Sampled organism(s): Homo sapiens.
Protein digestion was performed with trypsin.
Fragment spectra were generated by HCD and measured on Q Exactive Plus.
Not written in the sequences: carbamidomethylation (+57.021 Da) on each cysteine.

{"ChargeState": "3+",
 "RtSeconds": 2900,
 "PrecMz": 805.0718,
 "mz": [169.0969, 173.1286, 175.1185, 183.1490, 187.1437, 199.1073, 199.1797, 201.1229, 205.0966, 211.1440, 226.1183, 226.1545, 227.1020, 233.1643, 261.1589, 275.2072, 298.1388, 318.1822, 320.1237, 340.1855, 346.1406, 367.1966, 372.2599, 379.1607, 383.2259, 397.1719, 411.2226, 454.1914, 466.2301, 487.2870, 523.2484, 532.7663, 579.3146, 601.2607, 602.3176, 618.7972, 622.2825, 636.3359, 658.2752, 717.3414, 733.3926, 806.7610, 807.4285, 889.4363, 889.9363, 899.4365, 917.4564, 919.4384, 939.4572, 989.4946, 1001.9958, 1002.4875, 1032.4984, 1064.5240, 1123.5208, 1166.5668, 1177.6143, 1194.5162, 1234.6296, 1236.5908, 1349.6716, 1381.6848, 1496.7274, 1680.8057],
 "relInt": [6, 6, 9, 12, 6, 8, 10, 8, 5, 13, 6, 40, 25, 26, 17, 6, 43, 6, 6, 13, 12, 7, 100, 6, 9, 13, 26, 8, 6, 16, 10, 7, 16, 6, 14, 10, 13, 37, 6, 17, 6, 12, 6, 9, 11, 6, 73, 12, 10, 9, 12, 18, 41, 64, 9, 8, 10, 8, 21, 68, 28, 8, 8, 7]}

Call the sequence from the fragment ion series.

The precursor appears at m/z 805.0718 with charge 3+; its neutral mass is 2412.194 Da.

With water plus a proton (19.018) as the starting point, the y ladder from the C-terminus reads:
y2 275.2072: +256.1894 = maybe K + K
y3 372.2599: +97.0527 = P
y4 487.2870: +115.0271 = D
y5 602.3176: +115.0306 = D
y6 717.3414: +115.0238 = D
y ion 1064.5240: +347.1826 = a gap that this step does not resolve
y ion 1177.6143: +113.0903 = L/I
y ion 1234.6296: +57.0153 = G
y ion 1381.6848: +147.0552 = F
y ion 1680.8057: +299.1209 = a gap that this step does not resolve
From the final y ion to the whole peptide (MH+): 732.40 = a gap that this step does not resolve

Starting from a proton (1.007), the b series reads from the N-terminus:
b2 211.1440: +210.1367 = tentatively L/I + P, order unknown
b3 340.1855: +129.0415 = E
b4 411.2226: +71.0371 = A
b6 579.3146: +168.0920 = tentatively A + P, order unknown
b7 636.3359: +57.0213 = G
b8 733.3926: +97.0567 = P
b ion 1032.4984: +299.1058 = a gap that this step does not resolve
b ion 1236.5908: +204.0924 = tentatively F + G, order unknown
b ion 1349.6716: +113.0808 = L/I
b ion 1496.7274: +147.0558 = F

From b 1496.7274, y 717.3414 and the neutral mass: 200.14 = a gap that this step does not resolve

These singly charged ions give only part of the sequence: [gap 210.1367]EA[gap 168.0920]GP[gap 299.1058]FGLF[gap 200.14]DDDP[gap 256.1894]. Leu and Ile weigh the same, so both are written L.

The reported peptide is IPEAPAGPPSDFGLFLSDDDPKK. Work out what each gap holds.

210.1367 = IP (calculated 210.137)
168.0920 = PA (calculated 168.090)
299.1058 = PSD (calculated 299.112)
200.14 = LS (calculated 200.116)
256.1894 = KK (calculated 256.190)
Its calculated mass is 2412.185 Da, and the precursor gives 2412.194.

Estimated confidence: high, 95%
Peak annotations: 275.2072 is y2, 372.2599 is y3, 487.2870 is y4, 602.3176 is y5, 717.3414 is y6, 1064.5240 is y9, 532.7663 is y9++, 1177.6143 is y10, 1234.6296 is y11, 1381.6848 is y12, 1680.8057 is y15, 889.4363 is y16++, 1001.9958 is y19++, 211.1440 is b2, 340.1855 is b3, 411.2226 is b4, 579.3146 is b6, 636.3359 is b7, 733.3926 is b8, 1032.4984 is b11, 1236.5908 is b13, 1349.6716 is b14, 1496.7274 is b15, 899.4365 is y8-H2O, 183.1490 is a2, 383.2259 is a4, 169.0969 is internal AP, 173.1286 is internal LS-CO, 199.1073 is internal PE-CO, 201.1229 is internal LS, 205.0966 is internal FG, 226.1183 is internal PAG, 226.1545 is internal PK, 227.1020 is internal PE, 233.1643 is internal LF-CO, 261.1589 is internal LF, 298.1388 is internal PEA, 318.1822 is internal FGL, 320.1237 is internal DFG, 397.1719 is internal PPSD, 466.2301 is internal PEAPA, 523.2484 is internal PEAPAG, 601.2607 is internal PPSDFG, 889.9363 is y16++ isotope